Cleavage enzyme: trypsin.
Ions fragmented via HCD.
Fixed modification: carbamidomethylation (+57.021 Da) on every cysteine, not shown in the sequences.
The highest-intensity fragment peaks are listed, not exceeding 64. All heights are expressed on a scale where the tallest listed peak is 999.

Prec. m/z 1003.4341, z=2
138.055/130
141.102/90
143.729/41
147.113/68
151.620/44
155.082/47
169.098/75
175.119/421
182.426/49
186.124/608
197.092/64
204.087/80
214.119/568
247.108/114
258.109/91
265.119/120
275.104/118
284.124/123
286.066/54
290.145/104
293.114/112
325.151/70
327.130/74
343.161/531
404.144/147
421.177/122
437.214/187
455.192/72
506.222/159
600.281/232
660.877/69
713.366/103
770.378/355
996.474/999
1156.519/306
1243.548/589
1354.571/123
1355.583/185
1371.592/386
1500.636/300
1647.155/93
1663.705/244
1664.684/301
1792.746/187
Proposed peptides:
#1 NVEYEQSCPEGLYFDR 0.99
Chemical formula: C87H124N22O31S | Calculated mass: 2004.8524 Da | Neutral mass: 2004.854 Da
Peaks accounted for: 175.119 (y1), 290.145 (y2), 437.214 (y3), 600.281 (y4), 713.366 (y5), 770.378 (y6), 996.474 (y8), 1156.519 (y9), 1243.548 (y10), 1371.592 (y11), 1500.636 (y12), 1663.705 (y13), 1792.746 (y14), 214.119 (b2), 343.161 (b3), 506.222 (b4), 1354.571 (y11-NH3), 197.092 (b2-NH3), 325.151 (b3-H2O), 186.124 (a2), 258.109 (int. EQ), 265.119 (int. EY-CO), 275.104 (int. EY-H2O), 284.124 (int. PEG), 293.114 (int. EY), 1355.583 (y11-NH3 13C)